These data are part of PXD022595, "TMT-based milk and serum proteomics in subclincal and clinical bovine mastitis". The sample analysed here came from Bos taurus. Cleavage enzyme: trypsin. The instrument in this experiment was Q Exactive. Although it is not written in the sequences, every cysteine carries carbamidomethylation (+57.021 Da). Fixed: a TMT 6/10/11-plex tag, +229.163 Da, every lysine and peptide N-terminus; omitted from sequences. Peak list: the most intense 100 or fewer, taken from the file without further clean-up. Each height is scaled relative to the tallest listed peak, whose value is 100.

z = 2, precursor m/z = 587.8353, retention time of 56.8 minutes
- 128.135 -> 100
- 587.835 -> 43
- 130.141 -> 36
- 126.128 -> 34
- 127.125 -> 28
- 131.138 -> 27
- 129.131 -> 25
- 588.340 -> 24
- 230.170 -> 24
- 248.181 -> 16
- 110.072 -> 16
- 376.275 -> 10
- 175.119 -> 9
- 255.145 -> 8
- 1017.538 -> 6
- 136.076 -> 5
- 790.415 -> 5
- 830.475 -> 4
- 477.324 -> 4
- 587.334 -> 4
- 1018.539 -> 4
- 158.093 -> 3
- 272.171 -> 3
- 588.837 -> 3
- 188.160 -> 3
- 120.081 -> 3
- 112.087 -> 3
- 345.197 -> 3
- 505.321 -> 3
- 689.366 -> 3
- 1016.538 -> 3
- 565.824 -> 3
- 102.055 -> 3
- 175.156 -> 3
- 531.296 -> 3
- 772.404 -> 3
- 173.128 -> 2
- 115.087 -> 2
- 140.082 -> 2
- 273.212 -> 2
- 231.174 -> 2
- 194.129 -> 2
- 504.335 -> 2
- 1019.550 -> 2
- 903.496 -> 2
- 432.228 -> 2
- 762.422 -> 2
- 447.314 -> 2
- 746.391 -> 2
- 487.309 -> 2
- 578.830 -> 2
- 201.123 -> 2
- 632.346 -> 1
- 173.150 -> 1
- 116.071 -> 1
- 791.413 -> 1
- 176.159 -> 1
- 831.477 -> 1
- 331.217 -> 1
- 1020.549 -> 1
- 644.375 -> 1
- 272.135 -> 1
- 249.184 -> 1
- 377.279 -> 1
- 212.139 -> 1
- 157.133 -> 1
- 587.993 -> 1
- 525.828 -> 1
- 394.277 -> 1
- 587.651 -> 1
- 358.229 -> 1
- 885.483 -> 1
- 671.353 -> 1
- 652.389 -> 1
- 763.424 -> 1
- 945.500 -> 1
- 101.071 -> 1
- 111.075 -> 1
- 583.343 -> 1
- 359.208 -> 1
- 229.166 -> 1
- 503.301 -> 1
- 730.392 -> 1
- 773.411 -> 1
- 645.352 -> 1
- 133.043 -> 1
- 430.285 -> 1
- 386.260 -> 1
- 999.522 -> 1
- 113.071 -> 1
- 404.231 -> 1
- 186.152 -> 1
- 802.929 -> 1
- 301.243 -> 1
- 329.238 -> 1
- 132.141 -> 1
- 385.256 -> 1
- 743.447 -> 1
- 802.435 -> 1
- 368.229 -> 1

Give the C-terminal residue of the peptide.
Arginine, written R.

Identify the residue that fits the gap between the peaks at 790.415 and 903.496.
The gap comes to 113.081. The residue that fits is leucine or isoleucine (L/I), residue mass 113.084.

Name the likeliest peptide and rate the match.
DSVTGTLPR (confidence 0.99)

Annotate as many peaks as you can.
- 128.135: tag reporter
- 587.835: precursor++
- 130.141: tag reporter
- 126.128: tag reporter
- 127.125: tag reporter
- 131.138: tag reporter
- 129.131: tag reporter
- 588.340: precursor++ isotope
- 230.170: tag ion
- 175.119: y1+
- 255.145: y2-NH3+
- 790.415: b6+
- 830.475: y8+
- 158.093: y1-NH3+
- 272.171: y2+
- 588.837: precursor++ 2nd isotope
- 112.087: imm R-NH3
- 345.197: b1+
- 689.366: b5+
- 531.296: b3+
- 772.404: b6-H2O+
- 231.174: tag ion isotope
- 903.496: b7+
- 432.228: b2+
- 762.422: a6+
- 578.830: precursor-H2O++
- 632.346: b4+
- 791.413: b6+ isotope
- 831.477: y8+ isotope
- 644.375: y6+
- 885.483: b7-H2O+
- 671.353: b5-H2O+
- 763.424: a6+ isotope
- 503.301: a3+
- 773.411: b6-H2O+ isotope
- 404.231: a2+
- 132.141: tag reporter isotope
- 385.256: y3+
- 743.447: y7+
- 368.229: y3-NH3+